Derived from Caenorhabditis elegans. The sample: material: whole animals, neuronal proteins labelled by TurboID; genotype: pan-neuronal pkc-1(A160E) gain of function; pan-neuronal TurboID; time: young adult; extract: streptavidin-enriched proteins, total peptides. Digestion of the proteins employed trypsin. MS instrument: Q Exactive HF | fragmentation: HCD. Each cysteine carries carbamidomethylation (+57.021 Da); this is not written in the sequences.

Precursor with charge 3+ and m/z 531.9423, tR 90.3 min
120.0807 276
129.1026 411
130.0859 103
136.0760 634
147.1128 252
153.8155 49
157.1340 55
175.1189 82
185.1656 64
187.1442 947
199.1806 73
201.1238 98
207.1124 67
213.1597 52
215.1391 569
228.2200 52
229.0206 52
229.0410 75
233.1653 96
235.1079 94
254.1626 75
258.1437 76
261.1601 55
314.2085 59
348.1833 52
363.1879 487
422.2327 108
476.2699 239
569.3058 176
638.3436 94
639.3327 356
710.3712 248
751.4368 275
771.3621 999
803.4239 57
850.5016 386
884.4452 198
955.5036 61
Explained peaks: 147.1128 y1; 363.1879 y3; 476.2699 y4; 639.3327 y5; 710.3712 y6; 254.1626 b2; 569.3058 b5; 771.3621 b7; 884.4452 b8; 129.1026 y1-H2O; 130.0859 y1-NH3; 258.1437 y2-H2O; 175.1189 b3-H2O 2+; 201.1238 LS internal; 207.1124 AY-CO internal; 235.1079 AY internal; 136.0760 imm Y
Top candidate: RPLSDSDLAYLSEK (99%)
Precursor error: +0.3 ppm; Matched intensity: 57%; Backbone bonds with an ion: 8 of 13; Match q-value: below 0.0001; Protein: Signal transducer and activator of transcription 1 (sta-1, Q9NAD6); Residues: 411-424; Organism: Caenorhabditis elegans; Order not shown by the fragments: R1-P2, L3-D5, S6-D7, S12-E13